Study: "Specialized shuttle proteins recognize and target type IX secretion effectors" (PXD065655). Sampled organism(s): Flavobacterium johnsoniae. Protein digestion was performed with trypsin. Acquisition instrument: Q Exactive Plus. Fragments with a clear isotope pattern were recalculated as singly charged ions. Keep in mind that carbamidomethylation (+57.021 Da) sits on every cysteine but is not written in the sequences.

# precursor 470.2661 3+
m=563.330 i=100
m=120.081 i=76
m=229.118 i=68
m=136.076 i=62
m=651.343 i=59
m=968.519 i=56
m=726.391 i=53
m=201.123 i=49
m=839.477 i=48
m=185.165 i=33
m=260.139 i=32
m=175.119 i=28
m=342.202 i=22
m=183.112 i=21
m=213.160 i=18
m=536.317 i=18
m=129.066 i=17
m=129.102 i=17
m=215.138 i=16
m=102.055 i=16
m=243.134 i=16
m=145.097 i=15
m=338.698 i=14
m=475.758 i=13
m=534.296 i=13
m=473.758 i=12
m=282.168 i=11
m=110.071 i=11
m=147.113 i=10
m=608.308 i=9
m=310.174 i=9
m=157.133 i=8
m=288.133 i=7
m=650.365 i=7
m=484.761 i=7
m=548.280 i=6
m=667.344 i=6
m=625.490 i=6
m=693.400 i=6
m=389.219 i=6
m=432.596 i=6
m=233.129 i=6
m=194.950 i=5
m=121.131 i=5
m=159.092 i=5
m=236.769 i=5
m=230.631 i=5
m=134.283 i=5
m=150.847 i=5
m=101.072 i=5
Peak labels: 175.119: y1 | 563.330: y4 | 282.168: y4++ | 726.391: y5 | 839.477: y6 | 968.519: y7 | 484.761: y7++ | 534.296: y8++ | 229.118: b2 | 342.202: b3 | 475.758: y7-H2O++ | 201.123: a2 | 185.165: internal LV-CO | 213.160: internal LV | 215.138: internal EL-CO | 243.134: internal EL | 389.219: internal PYK | 102.055: E immonium | 136.076: Y immonium
Possible peptides: {"LDLVELYPYKR": "almost certain"}
Chemical formula: C67H105N15O18; Mass error: +0.2 ppm; Explained intensity: 60%; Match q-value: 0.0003; Precursor neutral mass: 1407.776 Da; Order taken from the database: L1-D2, P8-K10